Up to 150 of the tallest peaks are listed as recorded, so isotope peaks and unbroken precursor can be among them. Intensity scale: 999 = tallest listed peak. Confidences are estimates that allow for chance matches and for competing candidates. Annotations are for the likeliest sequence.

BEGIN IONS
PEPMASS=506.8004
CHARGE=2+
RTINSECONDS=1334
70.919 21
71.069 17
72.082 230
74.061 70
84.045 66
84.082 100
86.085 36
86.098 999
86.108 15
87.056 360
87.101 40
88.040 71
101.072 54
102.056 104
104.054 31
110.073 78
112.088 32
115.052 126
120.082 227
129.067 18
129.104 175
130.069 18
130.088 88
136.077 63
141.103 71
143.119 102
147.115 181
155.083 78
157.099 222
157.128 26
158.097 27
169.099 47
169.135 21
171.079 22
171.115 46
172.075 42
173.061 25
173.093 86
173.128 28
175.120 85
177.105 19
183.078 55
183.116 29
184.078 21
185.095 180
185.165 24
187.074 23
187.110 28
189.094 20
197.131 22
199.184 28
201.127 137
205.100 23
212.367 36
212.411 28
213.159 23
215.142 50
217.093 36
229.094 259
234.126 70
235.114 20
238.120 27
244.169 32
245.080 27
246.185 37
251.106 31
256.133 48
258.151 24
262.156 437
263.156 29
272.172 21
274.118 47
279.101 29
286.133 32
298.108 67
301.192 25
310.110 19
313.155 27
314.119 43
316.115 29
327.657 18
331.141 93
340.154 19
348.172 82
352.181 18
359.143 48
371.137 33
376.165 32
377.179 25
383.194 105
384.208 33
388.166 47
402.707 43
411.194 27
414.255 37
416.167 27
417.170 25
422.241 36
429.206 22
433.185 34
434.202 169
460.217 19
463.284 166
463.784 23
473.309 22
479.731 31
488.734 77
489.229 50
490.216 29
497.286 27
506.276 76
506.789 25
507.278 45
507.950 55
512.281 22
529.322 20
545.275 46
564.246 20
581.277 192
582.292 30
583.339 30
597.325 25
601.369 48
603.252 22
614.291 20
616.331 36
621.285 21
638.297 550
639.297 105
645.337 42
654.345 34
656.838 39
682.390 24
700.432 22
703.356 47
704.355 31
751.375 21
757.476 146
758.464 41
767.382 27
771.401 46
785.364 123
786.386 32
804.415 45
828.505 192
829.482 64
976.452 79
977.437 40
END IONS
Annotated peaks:
72.082 immonium V
84.045 immonium Q-NH3
84.082 immonium K-NH3
86.098 immonium L/I
87.056 immonium N
87.101 immonium L/I 13C
101.072 immonium Q
129.104 y1-H2O+
130.088 y1-NH3+
147.115 y1+
157.099 a2+
185.095 b2+
238.120 b3-H2O+
246.185 y2+
256.133 b3+
301.192 y5++
313.155 b4+
463.284 y9++
463.784 y9++ 13C
828.505 y8+
Top hit: SPAGVQNLVK [strong, 90%]
PTMs: none; Monoisotopic mass: 1011.5713 Da; Error: +14.8 ppm; Backbone bonds with an ion: 7 of 9; Source protein: NAD(P) transhydrogenase, mitochondrial (NNT, Q13423); Species: Homo sapiens

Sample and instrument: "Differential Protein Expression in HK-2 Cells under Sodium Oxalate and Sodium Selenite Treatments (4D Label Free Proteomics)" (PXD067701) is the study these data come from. The sample analysed here came from Homo sapiens. Sample details: strain: HK-2; material: cells; treatment: sodium oxalate. The digestion used trypsin. Fragmentation by HCD; spectra measured on Q Exactive.